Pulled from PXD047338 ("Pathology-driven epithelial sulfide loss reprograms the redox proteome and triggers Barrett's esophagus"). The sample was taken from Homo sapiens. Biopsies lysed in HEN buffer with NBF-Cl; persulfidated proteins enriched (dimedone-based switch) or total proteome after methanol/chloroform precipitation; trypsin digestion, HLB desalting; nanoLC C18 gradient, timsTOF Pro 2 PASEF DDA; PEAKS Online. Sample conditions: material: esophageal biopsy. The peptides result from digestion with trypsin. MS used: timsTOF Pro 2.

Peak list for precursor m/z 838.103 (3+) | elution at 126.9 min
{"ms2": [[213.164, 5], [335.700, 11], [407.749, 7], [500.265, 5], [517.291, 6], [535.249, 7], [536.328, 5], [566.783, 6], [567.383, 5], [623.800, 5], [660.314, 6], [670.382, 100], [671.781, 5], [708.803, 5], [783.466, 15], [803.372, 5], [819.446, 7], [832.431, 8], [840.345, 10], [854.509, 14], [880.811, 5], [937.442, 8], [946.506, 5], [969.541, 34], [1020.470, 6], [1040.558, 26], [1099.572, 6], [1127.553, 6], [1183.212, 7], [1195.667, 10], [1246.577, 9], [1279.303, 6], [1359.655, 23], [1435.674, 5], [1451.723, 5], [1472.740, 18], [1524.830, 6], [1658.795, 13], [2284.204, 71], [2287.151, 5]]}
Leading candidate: NLSSTDELKEELIADALPVLADR
Estimated probability: 90%
Molecular formula: C108H182N28O40; Calculated mass: 2511.3068 Da; Matched intensity: 57%; Observed mass: 2511.287 Da; Specificity: one end was not made by the enzyme
Assignments:
335.70 y6++
500.27 internal ELKE
623.80 b11++
670.38 y6
783.47 y7
832.43 prec-NH3+++
854.51 y8
969.54 y9
1040.56 y10
1099.57 y20++
1246.58 b11
1359.66 b12
1472.74 b13
1524.83 y14
1658.80 b15